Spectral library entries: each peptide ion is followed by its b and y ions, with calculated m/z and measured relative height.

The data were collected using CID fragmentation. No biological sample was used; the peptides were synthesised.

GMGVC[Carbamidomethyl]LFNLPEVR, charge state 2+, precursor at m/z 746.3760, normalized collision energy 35
246.091;3.0 = b3
274.187;10.0 = y2
345.159;5.0 = b4
403.230;3.0 = y3
500.283;100.0 = y4
505.190;3.0 = b5
574.300;9.0 = y9++
613.367;22.0 = y5
618.274;9.0 = b6
623.834;2.0 = y10++
652.345;3.0 = y11++
717.865;5.0 = y12++
727.410;31.0 = y6
765.342;6.0 = b7
874.478;42.0 = y7
879.385;4.0 = b8
987.562;19.0 = y8
992.469;27.0 = b9
1089.522;1.0 = b10
1147.593;38.0 = y9
1218.565;4.0 = b11
1303.683;2.0 = y11
1317.633;6.0 = b12

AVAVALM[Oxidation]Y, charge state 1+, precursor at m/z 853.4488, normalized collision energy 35
329.117;16.0 = y2
341.218;3.0 = b4
412.255;13.0 = b5
442.201;23.0 = y3
513.238;25.0 = y4
525.340;53.0 = b6
612.306;27.0 = y5
672.375;100.0 = b7
683.343;28.0 = y6

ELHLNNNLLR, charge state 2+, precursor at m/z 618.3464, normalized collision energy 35
288.203;2.6 = y2
380.193;12.8 = b3
493.277;7.7 = b4
497.283;100.0 = y8++
515.330;5.1 = y4
553.825;20.5 = y9++
629.373;10.3 = y5
743.416;46.1 = y6
856.500;35.9 = y7
993.559;2.6 = y8
1061.574;2.6 = b9

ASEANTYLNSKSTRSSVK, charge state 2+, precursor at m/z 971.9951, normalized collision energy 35
288.119;1.8 = b3
333.213;3.6 = y3
359.156;5.4 = b4
420.245;8.9 = y4
473.199;3.6 = b5
547.302;1.8 = y10++
574.247;8.9 = b6
576.346;10.7 = y5
603.844;3.6 = y11++
677.394;21.4 = y6
684.326;3.6 = b13++
685.375;8.9 = y12++
735.899;25.0 = y13++
737.310;10.7 = b7
762.376;12.5 = b14++
764.426;87.5 = y7
792.921;28.6 = y14++
805.892;3.6 = b15++
828.439;100.0 = y15++
849.408;16.1 = b16++
850.394;12.5 = b8
892.521;51.8 = y8
898.942;75.0 = b17++
936.477;21.4 = y17++
964.437;3.6 = b9
979.553;35.7 = y9
1051.469;7.1 = b10
1093.596;94.6 = y10
1179.564;7.1 = b11
1206.680;92.9 = y11
1266.596;7.1 = b12
1367.644;3.6 = b13
1369.743;50.0 = y12
1470.791;25.0 = y13
1523.745;14.3 = b14
1584.834;12.5 = y14
1610.777;3.6 = b15
1697.809;1.8 = b16

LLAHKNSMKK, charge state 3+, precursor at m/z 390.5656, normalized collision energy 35
147.113;2.0 = y1
227.175;13.0 = b2
304.165;2.0 = y5++
339.208;2.0 = b6++
368.213;4.0 = y6++
382.724;3.0 = b7++
436.742;6.0 = y7++
472.261;100.0 = y8++
493.280;8.0 = y4
512.292;9.0 = b9++
528.803;16.0 = y9++
607.323;2.0 = y5
735.418;2.0 = y6

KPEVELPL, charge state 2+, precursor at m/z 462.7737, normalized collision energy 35
226.155;1.0 = b2
229.155;64.0 = y2
342.239;5.0 = y3
348.700;1.0 = b6++
397.226;29.0 = b7++
454.266;7.0 = b4
583.309;6.0 = b5
696.393;100.0 = b6
699.392;1.0 = y6